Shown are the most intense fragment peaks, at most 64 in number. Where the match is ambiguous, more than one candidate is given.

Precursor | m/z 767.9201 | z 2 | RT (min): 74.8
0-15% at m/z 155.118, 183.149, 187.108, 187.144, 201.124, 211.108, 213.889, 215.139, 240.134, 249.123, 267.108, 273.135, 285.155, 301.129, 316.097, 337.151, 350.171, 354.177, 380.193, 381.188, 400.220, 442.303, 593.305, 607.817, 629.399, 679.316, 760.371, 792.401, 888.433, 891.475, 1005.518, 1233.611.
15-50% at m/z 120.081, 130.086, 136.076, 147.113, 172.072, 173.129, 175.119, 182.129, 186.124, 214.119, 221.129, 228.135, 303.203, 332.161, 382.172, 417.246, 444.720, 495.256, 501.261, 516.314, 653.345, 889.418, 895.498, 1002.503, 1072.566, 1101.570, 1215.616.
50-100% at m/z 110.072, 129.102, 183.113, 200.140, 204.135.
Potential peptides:
1. QVGNLQHELVNVGK - 0.99
PTMs: none; Molecular formula: C66H111N21O21; Share of listed intensity explained: 64%; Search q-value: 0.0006; Neutral mass: 1533.826 Da; Cleavage: one end was not made by the enzyme; Order taken from the database: Q1-V2, N4-Q6, H7-E8
Interpreted peaks: 204.135 is y2; 129.102 is y1-18; 200.140 is a2; 110.072 is H immonium; 889.418 is b8-17; 303.203 is y3; 147.113 is y1; 417.246 is y4; 1002.503 is b9-17; 186.124 is y2-18; 495.256 is b5-17; 130.086 is y1-17; 444.720 is b8-18^2; 895.498 is y8; 214.119 is int(VN); 501.261 is b9-18^2; 1101.570 is b10-17; 382.172 is b4-17; 228.135 is b2; 172.072 is int(GN); 1215.616 is b11-17; 516.314 is y5; 211.108 is b2-17; 285.155 is b3; 760.371 is b7-17; 607.817 is b11-18^2; 267.108 is int(HE); 888.433 is b8-18; 629.399 is y6; 380.193 is int(HEL); 187.108 is y2-17; 381.188 is b4-18; 400.220 is y4-17

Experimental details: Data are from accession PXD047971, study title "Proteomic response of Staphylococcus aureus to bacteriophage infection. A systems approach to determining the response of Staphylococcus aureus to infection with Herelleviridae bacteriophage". Taxon: Staphylococcus aureus. Conditions of this sample: strain: SA191REV (sequence type 239); material: cells; medium: LB. Peptides were produced with trypsin as the protease. Recorded on Q Exactive HF.